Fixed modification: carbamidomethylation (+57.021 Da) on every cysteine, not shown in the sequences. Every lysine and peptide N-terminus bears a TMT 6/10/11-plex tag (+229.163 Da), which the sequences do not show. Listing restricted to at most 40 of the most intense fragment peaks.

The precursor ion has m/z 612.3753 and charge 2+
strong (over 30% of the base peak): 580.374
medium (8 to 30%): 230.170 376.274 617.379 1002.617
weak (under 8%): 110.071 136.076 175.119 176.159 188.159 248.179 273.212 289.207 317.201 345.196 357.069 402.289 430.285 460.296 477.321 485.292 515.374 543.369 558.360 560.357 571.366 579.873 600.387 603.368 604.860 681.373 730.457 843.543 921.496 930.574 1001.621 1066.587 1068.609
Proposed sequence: SLIGM[Oxidation]TK
P(correct): 0.99
PTMs: oxidation on M5 | Formula: C48[13C]8H100N10[15N]2O15S | Intensity explained: 76% | Bonds covered: 6 of 6 | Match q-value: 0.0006 | Protein: Sorting nexin-1 (SNX1, A0A1L1S0C5) | Position in protein: 207-213
Marked peaks: 580.374 = p-CH4SO²⁺, 230.170 = tag ion, 376.274 = y1, 617.379 = y4-CH4SO, 430.285 = b2, 317.201 = b1, 543.369 = b3, 730.457 = y5-CH4SO, 515.374 = a3, 460.296 = y2-NH3, 289.207 = a1, 402.289 = a2, 843.543 = y6-CH4SO, 477.321 = y2, 681.373 = y4, 600.387 = b4, 603.368 = p-H2O²⁺, 560.357 = y3-CH4SO

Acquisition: Material from Gallus gallus was analysed. Recorded for this sample: strain: specific-pathogen-free chicken; material: bursa of Fabricius; fraction: 5. Enzyme used for proteolysis: trypsin. Which instrument and fragmentation? Q Exactive Plus and HCD.